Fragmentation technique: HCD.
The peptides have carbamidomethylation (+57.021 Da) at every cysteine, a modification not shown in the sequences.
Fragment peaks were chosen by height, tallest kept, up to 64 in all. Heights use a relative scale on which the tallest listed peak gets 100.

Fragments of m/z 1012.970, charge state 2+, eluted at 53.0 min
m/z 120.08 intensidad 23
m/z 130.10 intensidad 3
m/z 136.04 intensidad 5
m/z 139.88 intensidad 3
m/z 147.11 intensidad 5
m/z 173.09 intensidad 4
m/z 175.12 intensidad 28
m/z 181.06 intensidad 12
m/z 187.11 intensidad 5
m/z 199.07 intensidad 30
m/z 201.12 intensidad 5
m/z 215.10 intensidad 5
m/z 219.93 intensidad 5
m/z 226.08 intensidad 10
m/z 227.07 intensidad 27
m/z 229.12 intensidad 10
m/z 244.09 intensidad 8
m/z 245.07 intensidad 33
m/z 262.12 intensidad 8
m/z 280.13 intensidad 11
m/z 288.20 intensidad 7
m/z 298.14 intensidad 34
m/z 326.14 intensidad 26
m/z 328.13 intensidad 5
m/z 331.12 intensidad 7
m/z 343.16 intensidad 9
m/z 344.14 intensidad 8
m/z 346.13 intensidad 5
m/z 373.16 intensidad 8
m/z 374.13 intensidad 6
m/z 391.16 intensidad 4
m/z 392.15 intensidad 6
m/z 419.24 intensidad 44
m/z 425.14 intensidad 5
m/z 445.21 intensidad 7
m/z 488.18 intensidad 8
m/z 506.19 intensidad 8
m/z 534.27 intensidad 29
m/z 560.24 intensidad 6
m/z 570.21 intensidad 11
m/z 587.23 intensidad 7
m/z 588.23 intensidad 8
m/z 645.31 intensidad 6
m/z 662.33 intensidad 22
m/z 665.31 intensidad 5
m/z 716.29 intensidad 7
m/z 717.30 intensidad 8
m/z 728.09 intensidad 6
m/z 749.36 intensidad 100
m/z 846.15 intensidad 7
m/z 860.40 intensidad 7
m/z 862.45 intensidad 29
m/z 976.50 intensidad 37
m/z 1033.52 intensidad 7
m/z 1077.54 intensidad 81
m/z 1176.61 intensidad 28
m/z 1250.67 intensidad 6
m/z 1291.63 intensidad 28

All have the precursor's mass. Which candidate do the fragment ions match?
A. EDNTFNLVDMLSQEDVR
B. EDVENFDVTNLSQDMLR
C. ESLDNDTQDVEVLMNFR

Selected: B, EDVENFDVTNLSQDMLR.

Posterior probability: 99%
Interpreted peaks: 175.12 -> y1, 288.20 -> y2, 419.24 -> y3, 534.27 -> y4, 662.33 -> y5, 749.36 -> y6, 862.45 -> y7, 976.50 -> y8, 1077.54 -> y9, 1176.61 -> y10, 1291.63 -> y11, 245.07 -> b2, 344.14 -> b3, 587.23 -> b5, 645.31 -> y5-NH3, 227.07 -> b2-H2O, 326.14 -> b3-H2O, 570.21 -> b5-NH3, 716.29 -> b6-H2O, 187.11 -> int(DV-CO), 201.12 -> int(VT), 215.10 -> int(DV), 226.08 -> int(EN-H2O), 229.12 -> int(VE), 244.09 -> int(EN), 262.12 -> int(NF), 331.12 -> int(SQD), 343.16 -> int(VEN), 391.16 -> int(ENF), 506.19 -> int(ENFD), 120.08 -> immonium F